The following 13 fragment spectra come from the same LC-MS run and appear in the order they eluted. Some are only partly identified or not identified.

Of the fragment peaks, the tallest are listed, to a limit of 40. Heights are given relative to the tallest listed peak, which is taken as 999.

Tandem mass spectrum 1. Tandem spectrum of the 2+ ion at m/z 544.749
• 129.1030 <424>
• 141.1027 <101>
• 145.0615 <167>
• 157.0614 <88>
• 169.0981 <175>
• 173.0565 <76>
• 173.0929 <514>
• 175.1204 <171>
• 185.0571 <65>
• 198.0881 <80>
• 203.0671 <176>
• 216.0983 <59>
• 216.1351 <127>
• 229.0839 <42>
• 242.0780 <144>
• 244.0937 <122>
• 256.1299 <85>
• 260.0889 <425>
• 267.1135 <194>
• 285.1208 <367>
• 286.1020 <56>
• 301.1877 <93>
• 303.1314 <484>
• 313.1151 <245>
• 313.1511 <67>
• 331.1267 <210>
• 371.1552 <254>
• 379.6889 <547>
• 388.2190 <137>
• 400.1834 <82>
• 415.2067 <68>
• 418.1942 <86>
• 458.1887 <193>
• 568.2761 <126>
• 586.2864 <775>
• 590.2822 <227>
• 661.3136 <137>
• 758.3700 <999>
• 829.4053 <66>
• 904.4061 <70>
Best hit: SDGAPASDSKPG, confident, 99%
PTMs: none; Calculated monoisotopic mass: 1087.4782 Da; Matched intensity: 79%; Cleavage: one end was not made by the enzyme; Order not shown by the fragments: S1-D2, S7-D8, P11-G12
Ion assignments:
mz,ion
758.3700,y8
586.2864,internal PASDSK
379.6889,y8^2
173.0929,y2
303.1314,a4
260.0889,b3
371.1552,internal PASD
313.1151,b4-H2O
590.2822,y6
331.1267,b4
458.1887,internal PASDS
203.0671,b2
169.0981,internal AP
145.0615,internal DG-CO
242.0780,b3-H2O
661.3136,y7
388.2190,y4
216.1351,internal SK
244.0937,internal DGA
141.1027,internal AP-CO
301.1877,y3
418.1942,internal SDSK
256.1299,internal PAS
173.0565,internal DG
415.2067,y9^2
829.4053,y9
185.0571,b2-H2O

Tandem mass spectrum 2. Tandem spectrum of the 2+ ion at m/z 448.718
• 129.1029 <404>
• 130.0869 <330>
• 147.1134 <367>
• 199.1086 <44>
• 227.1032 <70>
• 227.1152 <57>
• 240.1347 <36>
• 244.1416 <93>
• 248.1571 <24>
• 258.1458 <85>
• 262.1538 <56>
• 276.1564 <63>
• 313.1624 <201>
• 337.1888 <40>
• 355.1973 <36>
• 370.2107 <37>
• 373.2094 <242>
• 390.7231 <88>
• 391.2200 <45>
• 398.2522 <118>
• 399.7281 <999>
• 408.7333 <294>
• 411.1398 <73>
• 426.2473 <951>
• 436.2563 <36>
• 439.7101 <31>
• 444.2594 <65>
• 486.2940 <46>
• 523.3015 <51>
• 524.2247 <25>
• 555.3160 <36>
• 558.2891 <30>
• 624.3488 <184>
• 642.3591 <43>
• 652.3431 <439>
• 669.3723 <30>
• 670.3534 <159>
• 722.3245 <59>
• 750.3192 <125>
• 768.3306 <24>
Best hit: SRS(ph)LPEK, confident, 99%
PTMs: phosphorylation on S3; Calculated monoisotopic mass: 895.4164 Da; Matched intensity: 80%; Order not shown by the fragments: S1-R2
Ion assignments:
mz,ion
399.7281,prec-H3PO4^2
426.2473,b4-H3PO4
652.3431,b6-H3PO4
129.1029,y1-H2O
147.1134,y1
130.0869,y1-NH3
373.2094,y3
313.1624,b3-H3PO4
750.3192,b6
244.1416,b2
258.1458,y2-H2O
411.1398,b3
227.1032,internal PE
276.1564,y2
722.3245,a6
227.1152,b2-NH3
262.1538,b5-H3PO4^2
523.3015,b5-H3PO4
486.2940,y4
199.1086,internal PE-CO
555.3160,y5-H3PO4
355.1973,y3-H2O
439.7101,prec-H2O^2
524.2247,b4

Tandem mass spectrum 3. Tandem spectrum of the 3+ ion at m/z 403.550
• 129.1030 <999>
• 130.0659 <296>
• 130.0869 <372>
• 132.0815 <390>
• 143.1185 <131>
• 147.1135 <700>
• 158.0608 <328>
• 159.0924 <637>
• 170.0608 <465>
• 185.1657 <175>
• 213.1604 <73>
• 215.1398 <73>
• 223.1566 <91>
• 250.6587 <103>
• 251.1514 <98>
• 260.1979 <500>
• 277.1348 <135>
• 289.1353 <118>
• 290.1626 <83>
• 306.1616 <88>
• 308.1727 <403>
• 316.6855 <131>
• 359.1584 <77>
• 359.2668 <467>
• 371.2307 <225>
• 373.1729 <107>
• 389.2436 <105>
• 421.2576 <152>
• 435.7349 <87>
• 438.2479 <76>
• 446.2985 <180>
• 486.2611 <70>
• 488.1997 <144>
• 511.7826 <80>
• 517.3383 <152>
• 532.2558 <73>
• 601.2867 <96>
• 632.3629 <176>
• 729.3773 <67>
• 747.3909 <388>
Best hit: WFKN(deam)DKEIK, confident, 99%
PTMs: deamidation on N4; Calculated monoisotopic mass: 1207.6237 Da; Matched intensity: 61%; Order not shown by the fragments: none
Ion assignments:
mz,ion
129.1030,y1-H2O
147.1135,y1
159.0924,Imm-W
260.1979,y2
308.1727,y5-NH3^2
747.3909,y6
130.0869,y1-NH3
371.2307,y3-H2O
632.3629,y5
517.3383,y4
488.1997,internal N(deam)DKE
316.6855,y5^2
373.1729,internal DKE
389.2436,y3
250.6587,y4-NH3^2
306.1616,a2
511.7826,y8^2
359.1584,internal KN(deam)D
438.2479,y7^2
486.2611,internal DKEI
729.3773,y6-H2O

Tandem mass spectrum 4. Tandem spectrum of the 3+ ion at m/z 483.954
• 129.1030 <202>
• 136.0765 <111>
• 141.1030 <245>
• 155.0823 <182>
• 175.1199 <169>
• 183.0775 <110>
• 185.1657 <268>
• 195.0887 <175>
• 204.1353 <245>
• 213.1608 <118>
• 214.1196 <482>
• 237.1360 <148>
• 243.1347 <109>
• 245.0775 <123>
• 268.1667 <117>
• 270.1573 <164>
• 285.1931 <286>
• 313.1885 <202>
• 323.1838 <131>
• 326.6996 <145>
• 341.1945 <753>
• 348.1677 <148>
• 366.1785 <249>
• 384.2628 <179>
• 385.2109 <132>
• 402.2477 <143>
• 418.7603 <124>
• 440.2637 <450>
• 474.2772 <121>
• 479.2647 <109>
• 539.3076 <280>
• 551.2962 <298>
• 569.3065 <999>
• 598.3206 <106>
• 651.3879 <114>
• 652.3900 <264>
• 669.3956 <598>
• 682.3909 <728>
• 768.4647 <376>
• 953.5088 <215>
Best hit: (cam)-VKVLGDVIEVHGK, leaning, 65%; VK(cam)VLGDVIEVHGK, doubtful, 5%
Same sequence; the site is what is uncertain.
Ion assignments for the first candidate:
mz,ion
569.3065,y5
341.1945,y3
682.3909,y6
669.3956,b6
440.2637,y4
768.4647,b7
551.2962,y5-H2O
285.1931,b2
185.1657,internal VL-CO
366.1785,internal EVH
204.1353,y2
953.5088,y9
129.1030,a1
384.2628,b3
195.0887,internal HG
237.1360,internal VH
348.1677,internal EVH-H2O
385.2109,internal VLGD
323.1838,y3-H2O
213.1608,internal VL
268.1667,b2-NH3
651.3879,b6-H2O
479.2647,internal IEVH
243.1347,internal IE

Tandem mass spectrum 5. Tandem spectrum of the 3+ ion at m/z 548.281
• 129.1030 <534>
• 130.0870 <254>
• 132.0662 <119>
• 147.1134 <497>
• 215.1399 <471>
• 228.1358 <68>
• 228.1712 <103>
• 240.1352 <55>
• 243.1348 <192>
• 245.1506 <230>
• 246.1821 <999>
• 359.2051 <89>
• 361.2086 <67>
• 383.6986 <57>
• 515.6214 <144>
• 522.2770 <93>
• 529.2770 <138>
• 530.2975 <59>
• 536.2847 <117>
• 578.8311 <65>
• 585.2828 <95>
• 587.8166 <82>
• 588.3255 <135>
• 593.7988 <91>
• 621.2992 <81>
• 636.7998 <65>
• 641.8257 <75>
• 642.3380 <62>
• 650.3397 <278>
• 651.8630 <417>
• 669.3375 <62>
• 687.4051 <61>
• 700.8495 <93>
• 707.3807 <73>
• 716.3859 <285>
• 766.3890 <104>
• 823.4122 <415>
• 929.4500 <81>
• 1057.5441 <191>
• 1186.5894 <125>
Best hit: LEKDRFS(ph)VNLDVK, fairly confident, 95%
PTMs: phosphorylation on S7; Calculated monoisotopic mass: 1641.8127 Da; Matched intensity: 71%; Order not shown by the fragments: L1-E2, D4-S7, V8-N9
Ion assignments:
mz,ion
246.1821,y2
129.1030,y1-H2O
147.1134,y1
215.1399,a2
651.8630,y11-H3PO4^2
716.3859,y12-H3PO4^2
650.3397,b11-H3PO4^2
130.0870,y1-NH3
243.1348,b2
515.6214,prec-H3PO4^3
529.2770,internal EKDR
536.2847,b9-H3PO4^2
228.1712,y2-H2O
585.2828,b9^2
700.8495,y11^2
587.8166,y10-H3PO4^2
641.8257,b10^2
228.1358,internal NL
361.2086,y3
636.7998,y10^2
687.4051,y6
530.2975,y9-H3PO4^2

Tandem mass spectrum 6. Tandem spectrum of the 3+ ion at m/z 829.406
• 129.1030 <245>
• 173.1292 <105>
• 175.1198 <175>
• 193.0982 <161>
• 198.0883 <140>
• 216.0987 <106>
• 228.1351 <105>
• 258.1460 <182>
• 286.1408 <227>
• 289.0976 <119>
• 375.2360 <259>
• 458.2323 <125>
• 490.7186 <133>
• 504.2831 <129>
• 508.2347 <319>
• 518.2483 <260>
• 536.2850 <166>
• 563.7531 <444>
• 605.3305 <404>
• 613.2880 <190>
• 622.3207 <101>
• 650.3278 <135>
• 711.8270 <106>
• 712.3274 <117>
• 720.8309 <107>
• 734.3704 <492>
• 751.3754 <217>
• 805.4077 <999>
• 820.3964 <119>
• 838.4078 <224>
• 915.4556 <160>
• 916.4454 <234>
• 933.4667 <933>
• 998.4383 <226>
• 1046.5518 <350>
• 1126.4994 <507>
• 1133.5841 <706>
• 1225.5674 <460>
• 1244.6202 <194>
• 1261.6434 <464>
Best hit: (cam)-VELHNTSC(cam)QVQSLQAETESLR, tentative, 55%; VE(cam)LHNTSC(cam)QVQSLQAETESLR, doubtful, 10%
Same sequence; the site is what is uncertain.
Ion assignments for the first candidate:
mz,ion
805.4077,y7
933.4667,y8
1133.5841,y10
1126.4994,b9
734.3704,y6
1261.6434,y11
1225.5674,b10
563.7531,b9^2
605.3305,y5
1046.5518,y9
375.2360,y3
129.1030,a1
916.4454,y8-NH3
286.1408,b2
998.4383,b8
838.4078,b7
751.3754,b6
1244.6202,y11-NH3
613.2880,b10^2
258.1460,a2
175.1198,y1
536.2850,b4
915.4556,y8-H2O
198.0883,internal NT-H2O
650.3278,b5
490.7186,b8-H2O^2
504.2831,y4
458.2323,y8-H2O^2
289.0976,internal C(cam)Q
820.3964,b7-H2O
712.3274,b12-H2O^2+i
720.8309,b12^2
216.0987,internal NT
711.8270,b12-H2O^2
228.1351,internal QV
622.3207,y11-H2O^2

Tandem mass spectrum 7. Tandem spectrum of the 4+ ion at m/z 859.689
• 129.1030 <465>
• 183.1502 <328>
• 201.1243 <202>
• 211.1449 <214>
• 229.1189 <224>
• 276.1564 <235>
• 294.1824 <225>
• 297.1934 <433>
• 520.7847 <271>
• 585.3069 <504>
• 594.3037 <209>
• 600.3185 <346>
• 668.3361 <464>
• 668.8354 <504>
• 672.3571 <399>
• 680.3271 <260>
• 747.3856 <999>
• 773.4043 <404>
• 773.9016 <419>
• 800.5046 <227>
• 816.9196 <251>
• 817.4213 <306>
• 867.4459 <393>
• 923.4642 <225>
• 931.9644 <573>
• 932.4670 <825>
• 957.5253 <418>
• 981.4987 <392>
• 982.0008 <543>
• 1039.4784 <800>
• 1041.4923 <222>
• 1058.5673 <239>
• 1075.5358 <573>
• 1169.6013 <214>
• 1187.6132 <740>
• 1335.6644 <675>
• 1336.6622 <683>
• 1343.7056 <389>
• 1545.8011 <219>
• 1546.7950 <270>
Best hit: IVSHYFPLTEVGMVETSPLPAKPFN(deam)QFEEK, fairly confident, 95%
PTMs: deamidation on N25; Calculated monoisotopic mass: 3434.7108 Da; Matched intensity: 93%; Order not shown by the fragments: I1-Y5, P7-L8, P18-L19, P20-K22, P23-N25, Q26-E28, E29-K30
Ion assignments:
mz,ion
747.3856,b6
932.4670,y16^2+i
1039.4784,y8
1187.6132,b10
1336.6622,y24-NH3^2
1335.6644,y11
931.9644,y16^2
1075.5358,y19^2
982.0008,y17^2+i
585.3069,b10-H2O^2
668.8354,y11^2+i
129.1030,y1-H2O
668.3361,y11^2
297.1934,internal PAK
773.9016,y13^2+i
957.5253,b8
773.4043,y13^2
672.3571,b12^2
867.4459,y15^2
981.4987,y17^2
1343.7056,b12
600.3185,b5
183.1502,internal PL-CO
817.4213,y14^2+i
520.7847,b9-H2O^2
1546.7950,y13+i
680.3271,y5
816.9196,y14^2
1058.5673,b9
276.1564,y2
229.1189,internal EV
1545.8011,y13
1169.6013,b10-H2O
211.1449,internal PL
201.1243,internal EV-CO

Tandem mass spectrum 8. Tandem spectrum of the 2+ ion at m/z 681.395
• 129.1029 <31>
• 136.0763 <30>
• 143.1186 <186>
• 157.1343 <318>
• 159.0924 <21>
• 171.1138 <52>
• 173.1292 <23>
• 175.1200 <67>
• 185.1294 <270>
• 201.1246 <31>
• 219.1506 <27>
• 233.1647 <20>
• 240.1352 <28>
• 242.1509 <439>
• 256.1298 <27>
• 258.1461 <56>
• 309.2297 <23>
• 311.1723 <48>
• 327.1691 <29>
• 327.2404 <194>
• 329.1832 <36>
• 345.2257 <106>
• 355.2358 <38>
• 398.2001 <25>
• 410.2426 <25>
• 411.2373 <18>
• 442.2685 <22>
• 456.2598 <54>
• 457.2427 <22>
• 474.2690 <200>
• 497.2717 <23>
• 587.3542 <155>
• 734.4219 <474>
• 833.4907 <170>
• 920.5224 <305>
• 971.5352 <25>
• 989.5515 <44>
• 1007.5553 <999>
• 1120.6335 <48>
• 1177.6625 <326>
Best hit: ALGISSVFLQ(deam)GLR, confident, 98%
PTMs: deamidation on Q10; Calculated monoisotopic mass: 1360.7715 Da; Matched intensity: 92%; Order not shown by the fragments: A1-L2, G11-L12
Ion assignments:
mz,ion
1007.5553,y9
734.4219,y6
242.1509,b3
1177.6625,y11
157.1343,a2
920.5224,y8
185.1294,b2
474.2690,y4
327.2404,a4
143.1186,internal LG-CO
833.4907,y7
587.3542,y5
345.2257,y3
175.1200,y1
258.1461,internal GIS
456.2598,y4-H2O
171.1138,internal LG
1120.6335,y10
989.5515,y9-H2O
355.2358,b4
201.1246,internal IS
240.1352,internal GIS-H2O
173.1292,internal IS-CO
457.2427,y4-NH3
442.2685,b5

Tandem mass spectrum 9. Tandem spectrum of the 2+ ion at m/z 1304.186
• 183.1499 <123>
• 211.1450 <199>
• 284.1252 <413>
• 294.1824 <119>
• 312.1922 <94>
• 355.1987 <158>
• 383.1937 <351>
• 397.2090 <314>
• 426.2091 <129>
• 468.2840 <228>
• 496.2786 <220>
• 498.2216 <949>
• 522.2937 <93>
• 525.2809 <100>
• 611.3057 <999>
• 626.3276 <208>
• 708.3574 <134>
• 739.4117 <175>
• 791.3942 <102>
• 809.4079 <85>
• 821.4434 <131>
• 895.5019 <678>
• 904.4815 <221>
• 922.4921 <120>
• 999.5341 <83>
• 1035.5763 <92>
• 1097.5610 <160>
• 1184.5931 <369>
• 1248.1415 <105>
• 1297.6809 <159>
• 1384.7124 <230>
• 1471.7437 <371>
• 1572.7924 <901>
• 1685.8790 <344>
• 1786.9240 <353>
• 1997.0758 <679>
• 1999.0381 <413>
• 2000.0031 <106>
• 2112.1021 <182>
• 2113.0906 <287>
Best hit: IPADVDPLTITSSLSSDGVLTVN(-nh3)GPR, leaning, 70%
Ion assignments:
mz,ion
611.3057,b6
498.2216,internal PADVD
1572.7924,y16
1997.0758,y20
895.5019,y9
284.1252,internal PAD
1471.7437,y15
1184.5931,y12
1786.9240,y18
383.1937,internal PADV
1685.8790,y17
397.2090,b4
2113.0906,y21+i
1384.7124,y14
468.2840,a5
904.4815,b9-H2O
496.2786,b5
626.3276,y6
211.1450,b2
2112.1021,y21
739.4117,y7
1097.5610,y11
1297.6809,y13
708.3574,b7
821.4434,b8
426.2091,y4
183.1499,a2
922.4921,b9
294.1824,internal PLT-H2O
525.2809,y5
312.1922,internal PLT
1035.5763,b10

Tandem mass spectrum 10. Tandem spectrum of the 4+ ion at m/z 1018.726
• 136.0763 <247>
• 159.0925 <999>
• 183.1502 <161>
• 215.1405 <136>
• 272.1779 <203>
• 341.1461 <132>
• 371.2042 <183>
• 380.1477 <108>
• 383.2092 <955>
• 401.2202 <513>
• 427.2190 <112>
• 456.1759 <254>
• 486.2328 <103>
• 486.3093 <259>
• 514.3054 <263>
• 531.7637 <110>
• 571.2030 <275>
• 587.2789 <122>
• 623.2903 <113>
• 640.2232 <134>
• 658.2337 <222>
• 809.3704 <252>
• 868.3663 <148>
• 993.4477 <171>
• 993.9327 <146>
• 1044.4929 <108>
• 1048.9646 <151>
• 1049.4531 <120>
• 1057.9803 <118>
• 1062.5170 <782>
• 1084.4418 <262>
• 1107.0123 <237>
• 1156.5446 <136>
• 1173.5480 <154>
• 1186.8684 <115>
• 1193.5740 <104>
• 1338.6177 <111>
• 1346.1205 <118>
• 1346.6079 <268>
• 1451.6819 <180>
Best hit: LTWIPGDAN(deam)N(deam)SPITDYVVQFEEDQFQPGVWHDHSK, tentative, 40%
Ion assignments:
mz,ion
159.0925,Imm-W
383.2092,b3-H2O
1062.5170,y9
401.2202,b3
571.2030,internal PGDAN(deam)N(deam)
514.3054,b4
486.3093,a4
456.1759,internal PGDAN(deam)
809.3704,y6
136.0763,Imm-Y
1107.0123,y18^2
371.2042,y3
993.4477,y16^2
1173.5480,y10-NH3
1048.9646,y17-NH3^2
215.1405,b2
1156.5446,y19^2
341.1461,internal PGDA
587.2789,y10-NH3^2
1346.1205,y22^2
1186.8684,y31^3
623.2903,y5
427.2190,internal PITD
531.7637,y9^2
380.1477,internal TDY
486.2328,y4

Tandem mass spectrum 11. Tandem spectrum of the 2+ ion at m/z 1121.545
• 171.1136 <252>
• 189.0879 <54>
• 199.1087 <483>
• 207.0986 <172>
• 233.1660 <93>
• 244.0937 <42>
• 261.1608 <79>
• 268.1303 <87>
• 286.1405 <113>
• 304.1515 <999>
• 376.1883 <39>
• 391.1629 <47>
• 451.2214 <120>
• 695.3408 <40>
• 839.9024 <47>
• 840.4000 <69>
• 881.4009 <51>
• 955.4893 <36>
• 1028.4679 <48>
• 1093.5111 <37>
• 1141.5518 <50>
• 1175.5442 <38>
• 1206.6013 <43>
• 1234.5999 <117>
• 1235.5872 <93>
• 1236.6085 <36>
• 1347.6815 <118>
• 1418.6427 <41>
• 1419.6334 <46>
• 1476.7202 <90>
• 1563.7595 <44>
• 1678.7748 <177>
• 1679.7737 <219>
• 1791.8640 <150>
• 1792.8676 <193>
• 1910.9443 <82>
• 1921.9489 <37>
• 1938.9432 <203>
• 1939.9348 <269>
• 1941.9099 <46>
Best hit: LFDQFFGEHLLESDLFPTS, confident, 99%
PTMs: none; Calculated monoisotopic mass: 2241.0630 Da; Matched intensity: 86%; Cleavage: one end was not made by the enzyme; Order not shown by the fragments: L1-F2, Q4-L10, T18-S19
Ion assignments:
mz,ion
304.1515,y3
199.1087,internal PT
1939.9348,b16+i
171.1136,internal PT-CO
1679.7737,b14+i
1938.9432,b16
1792.8676,b15+i
1678.7748,b14
207.0986,y2
1791.8640,b15
451.2214,y4
1347.6815,b11
1234.5999,b10
286.1405,y3-H2O
233.1660,a2
1476.7202,b12
1910.9443,a16
261.1608,b2
840.4000,b14^2+i
189.0879,y2-H2O
391.1629,internal FDQ
839.9024,b14^2
1563.7595,b13
1206.6013,a10
244.0937,internal DQ
376.1883,b3

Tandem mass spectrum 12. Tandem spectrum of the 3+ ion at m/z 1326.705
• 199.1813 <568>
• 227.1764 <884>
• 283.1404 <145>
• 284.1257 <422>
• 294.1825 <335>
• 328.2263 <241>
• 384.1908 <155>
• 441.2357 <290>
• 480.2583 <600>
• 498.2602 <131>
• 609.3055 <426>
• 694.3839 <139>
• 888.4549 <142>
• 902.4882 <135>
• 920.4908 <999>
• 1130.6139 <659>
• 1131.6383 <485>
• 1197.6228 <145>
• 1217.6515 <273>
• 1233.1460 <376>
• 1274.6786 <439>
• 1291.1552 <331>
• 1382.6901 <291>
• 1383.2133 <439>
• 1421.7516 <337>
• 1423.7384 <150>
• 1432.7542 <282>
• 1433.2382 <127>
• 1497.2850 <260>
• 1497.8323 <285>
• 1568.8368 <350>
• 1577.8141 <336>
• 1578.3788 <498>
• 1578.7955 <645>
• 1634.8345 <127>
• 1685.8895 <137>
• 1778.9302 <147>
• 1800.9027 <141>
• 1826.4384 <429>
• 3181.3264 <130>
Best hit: ILTPANTLYQVIAN(deam)RPALLDC(cam)AFFGSPLPTIEWFK, leaning, 70%; ILTPANTLYQ(deam)VIANRPALLDC(cam)AFFGSPLPTIEWFK, doubtful, 10%
Same sequence; the site is what is uncertain.
Ion assignments for the first candidate:
mz,ion
920.4908,y7
227.1764,b2
1130.6139,y9
480.2583,y3
199.1813,a2
1274.6786,y11
609.3055,y4
1233.1460,y21^2
1568.8368,y13
1421.7516,y12
1577.8141,y27^2
294.1825,y2
441.2357,internal PTIE
1217.6515,y10
328.2263,b3
384.1908,internal TPAN
1423.7384,y25-NH3^2
283.1404,internal PAN
694.3839,b7-NH3
902.4882,y7-H2O

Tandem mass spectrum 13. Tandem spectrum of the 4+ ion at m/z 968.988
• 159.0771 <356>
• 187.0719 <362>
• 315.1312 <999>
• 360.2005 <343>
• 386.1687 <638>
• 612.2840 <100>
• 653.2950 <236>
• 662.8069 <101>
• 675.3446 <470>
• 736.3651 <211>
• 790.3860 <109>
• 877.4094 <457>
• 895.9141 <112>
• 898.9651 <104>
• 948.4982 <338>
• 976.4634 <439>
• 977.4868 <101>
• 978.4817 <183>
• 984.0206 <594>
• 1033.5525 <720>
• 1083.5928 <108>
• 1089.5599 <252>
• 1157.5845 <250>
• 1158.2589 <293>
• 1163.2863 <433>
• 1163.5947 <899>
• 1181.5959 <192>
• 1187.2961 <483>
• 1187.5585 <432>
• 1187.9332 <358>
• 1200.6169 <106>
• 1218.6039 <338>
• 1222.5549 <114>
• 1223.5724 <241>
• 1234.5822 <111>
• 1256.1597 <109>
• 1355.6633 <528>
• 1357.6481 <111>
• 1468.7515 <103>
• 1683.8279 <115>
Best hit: N(deam)AQAPPRPGAC(cam)LEEDTVVAVLNTIHEIVSDSLDNAR, fairly confident, 90%
PTMs: deamidation on N1 and carbamidomethylation on C11; Calculated monoisotopic mass: 3871.9010 Da; Matched intensity: 58%; Order not shown by the fragments: N1-A2, P5-V17, N22-T23, S29-D30, S31-D33, N34-R36
Ion assignments:
mz,ion
315.1312,b3
1033.5525,y19^2
386.1687,b4
984.0206,y18^2
1355.6633,y12
675.3446,y6
877.4094,y8
976.4634,y9
187.0719,b2
159.0771,a2
360.2005,y3
948.4982,y17^2
1218.6039,y11
1089.5599,y10
1683.8279,y15
895.9141,b17-NH3^2
898.9651,y16^2
1468.7515,y13

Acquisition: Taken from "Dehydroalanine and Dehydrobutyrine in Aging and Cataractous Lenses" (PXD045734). Organism(s): Homo sapiens. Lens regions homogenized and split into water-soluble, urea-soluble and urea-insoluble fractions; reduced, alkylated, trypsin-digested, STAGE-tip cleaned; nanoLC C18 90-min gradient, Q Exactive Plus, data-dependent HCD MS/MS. Experimental condition: material: lens fiber cells; extract: urea-insoluble fraction; lens region: outer nucleus. The digest was prepared with trypsin. Fragmented by HCD.